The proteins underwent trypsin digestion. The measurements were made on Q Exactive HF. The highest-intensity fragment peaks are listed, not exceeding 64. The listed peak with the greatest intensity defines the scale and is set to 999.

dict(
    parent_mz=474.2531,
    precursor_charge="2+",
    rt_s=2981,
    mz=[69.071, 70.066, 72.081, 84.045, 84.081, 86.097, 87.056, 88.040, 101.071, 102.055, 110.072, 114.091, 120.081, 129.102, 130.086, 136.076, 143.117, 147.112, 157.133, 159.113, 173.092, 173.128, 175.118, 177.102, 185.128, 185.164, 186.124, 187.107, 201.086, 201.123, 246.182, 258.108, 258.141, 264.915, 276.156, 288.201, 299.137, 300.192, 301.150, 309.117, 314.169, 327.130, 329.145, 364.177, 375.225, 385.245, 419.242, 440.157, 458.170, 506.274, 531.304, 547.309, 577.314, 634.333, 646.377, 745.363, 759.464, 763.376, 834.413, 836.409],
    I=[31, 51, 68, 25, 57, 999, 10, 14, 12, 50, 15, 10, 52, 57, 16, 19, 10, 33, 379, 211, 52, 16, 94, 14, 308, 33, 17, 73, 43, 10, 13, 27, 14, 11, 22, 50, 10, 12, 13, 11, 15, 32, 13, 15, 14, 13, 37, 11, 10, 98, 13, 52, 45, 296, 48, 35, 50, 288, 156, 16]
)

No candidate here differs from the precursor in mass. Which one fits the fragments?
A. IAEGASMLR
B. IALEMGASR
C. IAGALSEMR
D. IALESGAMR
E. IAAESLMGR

It is A, IAEGASMLR. Looking at matched b and y ions, we get 10 for A, 4 for B, 4 for C, 4 for D and 4 for E.

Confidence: 99%
Peaks accounted for: y1 +R at 175.118, y2 +L at 288.201, y3 +M at 419.242, y4 +S at 506.274, y5 +A at 577.314, y6 +G at 634.333, y7 +E at 763.376, y8 +A at 834.413, b2 +IA at 185.128, b3 +E at 314.169, y7-18 at 745.363, a2 at 157.133, internal AE-28 at 173.092, internal AE at 201.086, internal AEG at 258.108, internal AEGA at 329.145, immonium E-18 at 84.045, immonium L/I at 86.097, immonium E at 102.055